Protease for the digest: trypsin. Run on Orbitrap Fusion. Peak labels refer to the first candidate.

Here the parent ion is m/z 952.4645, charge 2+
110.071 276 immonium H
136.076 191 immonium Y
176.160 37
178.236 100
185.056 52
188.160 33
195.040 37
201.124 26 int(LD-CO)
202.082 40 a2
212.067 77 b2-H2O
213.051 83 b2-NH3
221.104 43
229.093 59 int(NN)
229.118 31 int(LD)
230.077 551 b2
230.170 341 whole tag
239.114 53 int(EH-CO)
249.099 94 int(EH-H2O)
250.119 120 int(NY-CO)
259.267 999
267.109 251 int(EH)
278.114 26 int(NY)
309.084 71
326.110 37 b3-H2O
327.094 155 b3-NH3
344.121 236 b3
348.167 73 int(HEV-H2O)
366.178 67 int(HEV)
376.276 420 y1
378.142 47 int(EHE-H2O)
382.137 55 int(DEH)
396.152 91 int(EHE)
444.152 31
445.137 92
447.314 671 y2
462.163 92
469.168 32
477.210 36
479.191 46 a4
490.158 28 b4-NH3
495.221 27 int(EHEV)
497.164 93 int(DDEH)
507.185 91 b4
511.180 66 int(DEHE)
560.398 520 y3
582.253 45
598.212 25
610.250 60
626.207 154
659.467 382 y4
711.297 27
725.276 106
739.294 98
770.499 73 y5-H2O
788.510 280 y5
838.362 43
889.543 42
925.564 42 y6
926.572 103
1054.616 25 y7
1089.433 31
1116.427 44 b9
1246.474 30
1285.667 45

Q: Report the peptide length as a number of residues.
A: The peptide is 14 residues long.

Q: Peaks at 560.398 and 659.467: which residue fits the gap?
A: The step is 99.069; valine (V) has residue mass 99.068 and matches it.

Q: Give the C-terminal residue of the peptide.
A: Lysine, written K.

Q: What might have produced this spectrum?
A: DNNYLDDEHEVIAK[+229.1629]
Reliability: 99%

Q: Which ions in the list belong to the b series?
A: b2, b3, b4 and b9.